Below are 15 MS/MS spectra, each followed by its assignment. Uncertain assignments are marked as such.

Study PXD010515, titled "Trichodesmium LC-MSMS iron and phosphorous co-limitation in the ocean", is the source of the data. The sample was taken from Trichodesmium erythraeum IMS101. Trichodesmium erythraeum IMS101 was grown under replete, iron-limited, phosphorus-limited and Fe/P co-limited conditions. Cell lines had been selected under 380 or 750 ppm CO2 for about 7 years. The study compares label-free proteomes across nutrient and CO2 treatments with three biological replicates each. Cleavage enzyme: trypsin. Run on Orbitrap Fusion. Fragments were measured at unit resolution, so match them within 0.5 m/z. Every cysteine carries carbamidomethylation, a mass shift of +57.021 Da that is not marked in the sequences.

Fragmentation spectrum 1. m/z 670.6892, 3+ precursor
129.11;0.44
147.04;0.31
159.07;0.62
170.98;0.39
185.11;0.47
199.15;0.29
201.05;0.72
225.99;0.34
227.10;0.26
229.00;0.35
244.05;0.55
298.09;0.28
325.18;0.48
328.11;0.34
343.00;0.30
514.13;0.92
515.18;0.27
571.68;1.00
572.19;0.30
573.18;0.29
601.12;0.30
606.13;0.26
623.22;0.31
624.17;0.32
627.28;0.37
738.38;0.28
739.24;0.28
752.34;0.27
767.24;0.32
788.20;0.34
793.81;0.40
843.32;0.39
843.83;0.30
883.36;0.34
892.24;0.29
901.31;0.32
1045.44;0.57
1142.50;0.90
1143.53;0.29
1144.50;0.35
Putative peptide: NPLVLSELDKLEDYHPK [99%]
Formula: C91H144N22O29; Calculated mass: 2009.0470 Da; Error: -0.6 ppm; Backbone bonds with an ion: 8 of 16; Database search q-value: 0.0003; Organism: Trichodesmium erythraeum; Precursor neutral mass: 2009.046 Da
Ions assigned: y1 at 147.04, y2-H2O at 225.99, y2 at 244.05, b3 at 325.18, b6 at 624.17, y6 at 788.20, y13++ at 793.81, y14++ at 843.32, y7 at 901.31, y9 at 1144.50

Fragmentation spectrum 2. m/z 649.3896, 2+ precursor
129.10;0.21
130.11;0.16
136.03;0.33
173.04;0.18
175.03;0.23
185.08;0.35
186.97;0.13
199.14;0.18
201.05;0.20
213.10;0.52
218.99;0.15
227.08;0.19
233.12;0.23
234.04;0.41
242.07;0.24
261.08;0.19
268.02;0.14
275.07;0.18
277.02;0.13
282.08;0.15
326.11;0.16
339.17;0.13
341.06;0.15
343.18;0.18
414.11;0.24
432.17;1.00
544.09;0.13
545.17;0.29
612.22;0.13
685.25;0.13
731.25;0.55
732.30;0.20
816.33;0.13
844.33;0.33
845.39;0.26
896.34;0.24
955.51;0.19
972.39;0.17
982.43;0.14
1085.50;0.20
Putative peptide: IVLQIGELPTSK [99%]
Formula: C59H104N14O18; Calculated mass: 1296.7653 Da; Error: -0.5 ppm; Backbone bonds with an ion: 7 of 11; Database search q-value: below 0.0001; Organism: Trichodesmium erythraeum; Precursor neutral mass: 1296.765 Da
Ions assigned: a2 at 185.08, b2 at 213.10, y2 at 234.04, b3 at 326.11, y4-H2O at 414.11, y4 at 432.17, y5 at 545.17, y7 at 731.25, y7 iso1 at 732.30, y8 at 844.33, y9 at 972.39, y10 at 1085.50

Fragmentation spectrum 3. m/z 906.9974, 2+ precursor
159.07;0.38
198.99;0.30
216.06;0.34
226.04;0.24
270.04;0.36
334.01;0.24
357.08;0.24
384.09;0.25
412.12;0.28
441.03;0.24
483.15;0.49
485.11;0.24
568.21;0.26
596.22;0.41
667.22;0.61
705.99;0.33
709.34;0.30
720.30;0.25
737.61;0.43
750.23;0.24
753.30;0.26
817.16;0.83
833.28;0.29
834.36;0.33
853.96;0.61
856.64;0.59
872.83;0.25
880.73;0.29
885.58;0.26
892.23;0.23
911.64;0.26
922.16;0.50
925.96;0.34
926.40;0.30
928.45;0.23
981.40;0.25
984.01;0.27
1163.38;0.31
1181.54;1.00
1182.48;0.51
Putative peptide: TGGITTTPGTPQWALAIK [90%]
Formula: C82H133N21O25; Calculated mass: 1811.9781 Da; Error: +1.2 ppm; Backbone bonds with an ion: 4 of 17; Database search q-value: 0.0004; Organism: Trichodesmium erythraeum; Precursor neutral mass: 1811.980 Da
Ions assigned: b3-NH3 at 198.99, b3 at 216.06, b5-H2O at 412.12, y17++ at 856.64, y8 at 926.40, y11 at 1181.54, y11 iso1 at 1182.48

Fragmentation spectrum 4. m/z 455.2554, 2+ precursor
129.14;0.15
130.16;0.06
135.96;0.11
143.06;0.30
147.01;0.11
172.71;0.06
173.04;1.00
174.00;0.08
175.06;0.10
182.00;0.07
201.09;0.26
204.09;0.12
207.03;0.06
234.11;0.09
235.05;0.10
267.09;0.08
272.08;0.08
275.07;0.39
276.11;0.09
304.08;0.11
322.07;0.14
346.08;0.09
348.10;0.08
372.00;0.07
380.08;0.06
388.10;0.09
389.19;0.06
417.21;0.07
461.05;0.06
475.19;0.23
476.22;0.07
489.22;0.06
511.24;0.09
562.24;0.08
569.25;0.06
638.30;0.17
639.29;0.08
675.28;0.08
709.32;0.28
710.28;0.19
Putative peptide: SLAYSIAGK [99%]
Formula: C41H68N10O13; Calculated mass: 908.4967 Da; Error: -0.5 ppm; Backbone bonds with an ion: 7 of 8; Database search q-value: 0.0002; Organism: Trichodesmium erythraeum; Precursor neutral mass: 908.496 Da
Ions assigned: Y immonium at 135.96, y1 at 147.01, a2 at 173.04, b2 at 201.09, y2 at 204.09, b3 at 272.08, y3 at 275.07, y4 at 388.10, b4-H2O at 417.21, y5 at 475.19, y5 iso1 at 476.22, y6 at 638.30, y6 iso1 at 639.29, y7 at 709.32

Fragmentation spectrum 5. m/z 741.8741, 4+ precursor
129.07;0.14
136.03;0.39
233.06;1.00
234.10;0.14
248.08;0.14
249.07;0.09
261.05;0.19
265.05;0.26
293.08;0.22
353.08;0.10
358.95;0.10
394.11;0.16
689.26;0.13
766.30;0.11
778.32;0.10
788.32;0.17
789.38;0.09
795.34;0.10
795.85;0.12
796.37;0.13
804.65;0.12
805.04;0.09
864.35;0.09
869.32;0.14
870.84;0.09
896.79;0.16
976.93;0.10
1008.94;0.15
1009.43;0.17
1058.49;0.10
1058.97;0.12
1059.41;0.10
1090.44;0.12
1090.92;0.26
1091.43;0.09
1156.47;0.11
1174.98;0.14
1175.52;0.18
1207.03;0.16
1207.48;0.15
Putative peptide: FIYETMYILRPDM[+15.9949]TEEKVEQAITK [85%]; or FIYETM[+15.9949]YILRPDMTEEKVEQAITK [5%]
The peaks do not settle the modification site.
Formula: C133H210N30O42S2; Calculated mass: 2963.4660 Da; Error: +0.4 ppm; Backbone bonds with an ion: 7 of 23; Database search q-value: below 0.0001; Organism: Trichodesmium erythraeum; Precursor neutral mass: 2963.467 Da
Ions assigned (first sequence): y1-H2O at 129.07, Y immonium at 136.03, a2 at 233.06, y2 at 248.08, b2 at 261.05, y6 at 689.26, y7 at 788.32, y7 iso1 at 789.38, y20+++ at 805.04, y17++ at 1009.43, y18++ at 1090.92, y20++ at 1207.03

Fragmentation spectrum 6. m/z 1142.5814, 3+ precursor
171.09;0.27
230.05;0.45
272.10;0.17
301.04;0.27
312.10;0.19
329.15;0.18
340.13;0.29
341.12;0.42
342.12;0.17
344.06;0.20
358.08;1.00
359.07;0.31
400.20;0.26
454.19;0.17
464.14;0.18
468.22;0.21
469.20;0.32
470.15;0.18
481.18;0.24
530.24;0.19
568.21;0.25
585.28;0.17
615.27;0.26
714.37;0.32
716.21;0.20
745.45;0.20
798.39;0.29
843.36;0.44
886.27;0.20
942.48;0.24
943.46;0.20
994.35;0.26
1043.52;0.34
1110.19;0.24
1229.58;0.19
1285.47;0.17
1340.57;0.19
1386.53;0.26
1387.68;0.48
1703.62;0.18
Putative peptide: VATQVETSILDDQKPVDTVTNQTVEVEQPNK [90%]
Formula: C145H241N39O56; Calculated mass: 3424.7209 Da; Error: +0.4 ppm; Backbone bonds with an ion: 11 of 30; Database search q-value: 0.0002; Organism: Trichodesmium erythraeum; Precursor neutral mass: 3424.722 Da
Ions assigned: b2 at 171.09, b3 at 272.10, y3-H2O at 340.13, y3-NH3 at 341.12, y3 at 358.08, y3 iso1 at 359.07, b4 at 400.20, y4-H2O at 468.22, y4-NH3 at 469.20, b5-H2O at 481.18, y5 at 615.27, y6 at 714.37, b8-H2O at 798.39, y7 at 843.36, y8 at 942.48, y9 at 1043.52, y11 at 1285.47, y12 at 1386.53

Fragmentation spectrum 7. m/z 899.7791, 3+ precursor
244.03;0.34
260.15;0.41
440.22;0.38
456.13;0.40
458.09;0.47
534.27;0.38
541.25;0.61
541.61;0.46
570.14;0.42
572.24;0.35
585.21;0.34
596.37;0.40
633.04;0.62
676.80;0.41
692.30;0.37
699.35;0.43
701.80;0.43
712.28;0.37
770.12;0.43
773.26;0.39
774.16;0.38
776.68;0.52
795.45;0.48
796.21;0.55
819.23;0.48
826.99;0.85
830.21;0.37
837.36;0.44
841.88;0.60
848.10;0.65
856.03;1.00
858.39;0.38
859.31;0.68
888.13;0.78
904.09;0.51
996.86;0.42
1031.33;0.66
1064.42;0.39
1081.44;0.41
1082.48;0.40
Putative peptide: DKTIIHSGDNLTGEGEGDDEQIILK [90%]
Formula: C113H185N31O45; Calculated mass: 2696.3141 Da; Error: +0.5 ppm; Backbone bonds with an ion: 9 of 24; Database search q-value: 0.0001; Organism: Trichodesmium erythraeum; Precursor neutral mass: 2696.315 Da
Ions assigned: b2 at 244.03, y2 at 260.15, b4 at 458.09, b10++ at 541.25, y5-H2O at 596.37, b13++ at 676.80, y13++ at 701.80, b15++ at 770.12, b7 at 795.45, y7 at 858.39, y20++ or b10-NH3 at 1064.42, b10 at 1081.44

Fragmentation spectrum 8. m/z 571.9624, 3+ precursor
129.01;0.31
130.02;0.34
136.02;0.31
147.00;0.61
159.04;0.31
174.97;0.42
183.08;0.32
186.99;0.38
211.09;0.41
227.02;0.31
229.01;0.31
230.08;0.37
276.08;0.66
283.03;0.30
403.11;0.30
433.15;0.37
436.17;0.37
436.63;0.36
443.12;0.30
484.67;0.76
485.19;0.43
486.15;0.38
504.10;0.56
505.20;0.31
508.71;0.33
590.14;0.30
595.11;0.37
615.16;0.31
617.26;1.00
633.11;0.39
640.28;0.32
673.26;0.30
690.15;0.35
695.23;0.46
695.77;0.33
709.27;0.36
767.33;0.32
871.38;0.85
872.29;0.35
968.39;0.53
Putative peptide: MAETAEIPPELSNAIK [90%]
Formula: C74H124N18O26S; Calculated mass: 1712.8655 Da; Error: -0.1 ppm; Backbone bonds with an ion: 6 of 15; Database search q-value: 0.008; Organism: Trichodesmium erythraeum; Precursor neutral mass: 1712.865 Da
Ions assigned: y1-H2O at 129.01, y1 at 147.00, a2 at 174.97, b4 at 433.15, y8++ at 436.17, y9++ at 484.67, b5 at 504.10, b6-H2O at 615.16, b6 at 633.11, y8 at 871.38, y8 iso1 at 872.29, y9 at 968.39

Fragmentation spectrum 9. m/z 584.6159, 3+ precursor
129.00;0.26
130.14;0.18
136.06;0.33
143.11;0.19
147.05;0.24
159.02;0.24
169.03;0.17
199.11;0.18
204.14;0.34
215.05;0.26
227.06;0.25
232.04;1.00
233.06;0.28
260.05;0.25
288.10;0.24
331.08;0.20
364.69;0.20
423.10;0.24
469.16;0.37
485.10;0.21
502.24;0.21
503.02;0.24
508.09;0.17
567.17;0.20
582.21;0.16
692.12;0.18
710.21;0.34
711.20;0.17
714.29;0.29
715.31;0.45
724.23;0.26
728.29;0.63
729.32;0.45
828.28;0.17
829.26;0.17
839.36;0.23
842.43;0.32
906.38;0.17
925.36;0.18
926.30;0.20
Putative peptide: TGEYSGDVTNPEIEIK [99%]
Formula: C75H118N18O30; Calculated mass: 1750.8261 Da; Error: -0.1 ppm; Backbone bonds with an ion: 7 of 15; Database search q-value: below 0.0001; Organism: Trichodesmium erythraeum; Precursor neutral mass: 1750.826 Da
Ions assigned: y1-H2O at 129.00, Y immonium at 136.06, y1 at 147.05, b2 at 159.02, y2 or a3 at 260.05, b3 at 288.10, y6++ at 364.69, a4 at 423.10, y4 at 502.24, a6 at 567.17, b7-H2O at 692.12, b7 at 710.21, b7 iso1 at 711.20, y6 at 728.29, y7 at 842.43

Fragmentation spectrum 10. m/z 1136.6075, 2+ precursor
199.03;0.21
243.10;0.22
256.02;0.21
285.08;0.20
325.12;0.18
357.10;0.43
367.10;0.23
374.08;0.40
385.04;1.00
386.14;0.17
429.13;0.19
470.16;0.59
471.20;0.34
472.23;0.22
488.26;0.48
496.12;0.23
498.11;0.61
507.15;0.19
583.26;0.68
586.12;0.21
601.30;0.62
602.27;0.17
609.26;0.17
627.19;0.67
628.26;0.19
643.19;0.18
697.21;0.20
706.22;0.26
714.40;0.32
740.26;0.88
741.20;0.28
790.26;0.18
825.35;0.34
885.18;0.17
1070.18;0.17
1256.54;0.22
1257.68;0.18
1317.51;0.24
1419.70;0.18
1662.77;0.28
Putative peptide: LPTGEIEIYADDIQLLNGLGK [98%]
Formula: C102H166N24O34; Calculated mass: 2271.1998 Da; Error: +0.3 ppm; Backbone bonds with an ion: 9 of 20; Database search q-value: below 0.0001; Organism: Trichodesmium erythraeum; Precursor neutral mass: 2271.200 Da
Ions assigned: y4-NH3 at 357.10, y4 at 374.08, y5-H2O or a5 at 470.16, y5 at 488.26, b5 at 498.11, y6-H2O or a6 at 583.26, y6 at 601.30, y6 iso1 at 602.27, y7 at 714.40, b7 at 740.26, b7 iso1 at 741.20, a8 or y8-NH3 at 825.35, y12 at 1256.54, y12 iso1 at 1257.68, b12 at 1317.51, y13 at 1419.70

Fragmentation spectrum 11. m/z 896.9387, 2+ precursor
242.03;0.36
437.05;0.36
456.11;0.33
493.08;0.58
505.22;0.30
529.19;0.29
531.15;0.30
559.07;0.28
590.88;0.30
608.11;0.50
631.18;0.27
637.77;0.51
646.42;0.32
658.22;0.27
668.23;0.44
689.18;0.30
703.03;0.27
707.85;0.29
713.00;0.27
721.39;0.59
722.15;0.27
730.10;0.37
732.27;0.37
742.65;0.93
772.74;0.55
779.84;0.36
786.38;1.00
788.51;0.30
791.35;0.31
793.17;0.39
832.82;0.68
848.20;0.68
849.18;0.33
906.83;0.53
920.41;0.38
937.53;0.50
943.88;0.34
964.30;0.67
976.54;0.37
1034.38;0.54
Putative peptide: LQLGM[+15.9949]TVNAQIDGTCR [99%]
Formula: C72H125N23O26S2; Calculated mass: 1791.8608 Da; Error: +1.2 ppm; Backbone bonds with an ion: 6 of 15; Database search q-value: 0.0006; Organism: Trichodesmium erythraeum; Precursor neutral mass: 1791.863 Da
Ions assigned: b2 at 242.03, y4 at 493.08, a5 at 531.15, b5 at 559.07, y5 at 608.11, y8 at 920.41, y9 at 1034.38

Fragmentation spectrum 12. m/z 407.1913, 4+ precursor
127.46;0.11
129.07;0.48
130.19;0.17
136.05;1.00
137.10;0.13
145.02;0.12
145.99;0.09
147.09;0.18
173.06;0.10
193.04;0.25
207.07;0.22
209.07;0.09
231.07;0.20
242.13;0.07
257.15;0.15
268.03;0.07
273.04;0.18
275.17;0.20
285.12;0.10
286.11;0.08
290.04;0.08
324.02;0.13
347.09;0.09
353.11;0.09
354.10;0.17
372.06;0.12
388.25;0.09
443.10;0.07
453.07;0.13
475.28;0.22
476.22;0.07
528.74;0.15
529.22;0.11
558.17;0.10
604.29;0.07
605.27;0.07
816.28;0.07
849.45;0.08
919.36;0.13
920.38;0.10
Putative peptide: DGYSFHADEESLKK [99%]
Formula: C71H104N18O26; Calculated mass: 1624.7369 Da; Error: -0.5 ppm; Backbone bonds with an ion: 8 of 13; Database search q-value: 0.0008; Organism: Trichodesmium erythraeum; Precursor neutral mass: 1624.736 Da
Ions assigned: y1-H2O at 129.07, Y immonium at 136.05, a2 at 145.02, y1 at 147.09, b2 at 173.06, y2-H2O at 257.15, y2 at 275.17, y9+++ at 353.11, b6++ at 354.10, y3 at 388.25, y4 at 475.28, y4 iso1 at 476.22, y9++ at 528.74, y5 at 604.29, y8 at 919.36

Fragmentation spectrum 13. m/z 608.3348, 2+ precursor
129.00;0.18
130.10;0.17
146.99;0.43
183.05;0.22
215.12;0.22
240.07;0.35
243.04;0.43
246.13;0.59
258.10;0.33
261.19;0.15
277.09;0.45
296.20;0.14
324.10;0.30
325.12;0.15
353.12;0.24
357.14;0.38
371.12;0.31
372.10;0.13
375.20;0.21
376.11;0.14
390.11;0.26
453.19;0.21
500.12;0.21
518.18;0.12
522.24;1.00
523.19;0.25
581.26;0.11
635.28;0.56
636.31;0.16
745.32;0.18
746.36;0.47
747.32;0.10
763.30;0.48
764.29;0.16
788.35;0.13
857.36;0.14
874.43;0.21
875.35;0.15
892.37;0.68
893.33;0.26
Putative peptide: [-17.0265]-QVIEQIFEVK [99%]
Formula: C57H90N12O17; Calculated mass: 1214.6547 Da; Error: +0.3 ppm; Backbone bonds with an ion: 7 of 9; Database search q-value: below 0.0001; Organism: Trichodesmium erythraeum; Precursor neutral mass: 1214.655 Da
Ions assigned: y1-H2O at 129.00, y1 at 146.99, a2 at 183.05, y2 at 246.13, a3 at 296.20, b3 at 324.10, y3-H2O at 357.14, y3 at 375.20, b4 at 453.19, y4 at 522.24, y4 iso1 at 523.19, b5 at 581.26, y5 at 635.28, y5 iso1 at 636.31, y6-H2O at 745.32, y6-NH3 at 746.36, y6-NH3 iso1 at 747.32, y6 at 763.30, y6 iso1 at 764.29, y7-H2O at 874.43, y7 at 892.37, y7 iso1 at 893.33

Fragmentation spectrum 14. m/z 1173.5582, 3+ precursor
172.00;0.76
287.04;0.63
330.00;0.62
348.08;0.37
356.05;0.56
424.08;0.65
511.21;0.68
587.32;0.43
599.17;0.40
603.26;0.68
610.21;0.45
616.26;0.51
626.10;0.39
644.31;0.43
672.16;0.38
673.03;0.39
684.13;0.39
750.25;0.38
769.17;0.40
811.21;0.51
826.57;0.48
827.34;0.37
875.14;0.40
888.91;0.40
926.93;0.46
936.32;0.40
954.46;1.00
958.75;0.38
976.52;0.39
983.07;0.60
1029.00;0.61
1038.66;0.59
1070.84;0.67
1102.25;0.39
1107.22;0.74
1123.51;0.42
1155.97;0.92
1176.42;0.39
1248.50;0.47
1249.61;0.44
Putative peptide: NGDPSYYVEAIAVSGIGDIAAAHANSDEKPTEEK [60%]
Precursor neutral mass: 3517.653 Da
Ions assigned: b2 at 172.00, b3 at 287.04, y5 at 603.26, y26+++ at 875.14, y21++ at 1070.84, y23++ at 1155.97, y10 at 1176.42

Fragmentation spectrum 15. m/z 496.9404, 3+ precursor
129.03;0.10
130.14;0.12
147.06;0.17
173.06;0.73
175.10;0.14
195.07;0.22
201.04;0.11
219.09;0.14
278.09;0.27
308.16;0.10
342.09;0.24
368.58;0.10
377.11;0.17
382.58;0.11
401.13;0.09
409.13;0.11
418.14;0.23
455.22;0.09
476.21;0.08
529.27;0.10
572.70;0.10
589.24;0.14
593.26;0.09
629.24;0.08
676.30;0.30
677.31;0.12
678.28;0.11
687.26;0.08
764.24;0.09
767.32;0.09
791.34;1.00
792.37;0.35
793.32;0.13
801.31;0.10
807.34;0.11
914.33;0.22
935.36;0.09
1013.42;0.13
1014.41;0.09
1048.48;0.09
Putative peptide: VFGHLQSMLVVMK [99%]
Formula: C68H113N17O16S2; Calculated mass: 1487.7993 Da; Error: +0.1 ppm; Backbone bonds with an ion: 9 of 12; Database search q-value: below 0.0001; Organism: Trichodesmium erythraeum; Precursor neutral mass: 1487.799 Da
Ions assigned: y1-H2O at 129.03, y1 at 147.06, a2 at 219.09, y2 at 278.09, b6++ at 342.09, y3 at 377.11, y4 at 476.21, y5 at 589.24, y10++ at 593.26, y7 at 807.34, y8 at 935.36, b9 at 1013.42, b9 iso1 at 1014.41, y9 at 1048.48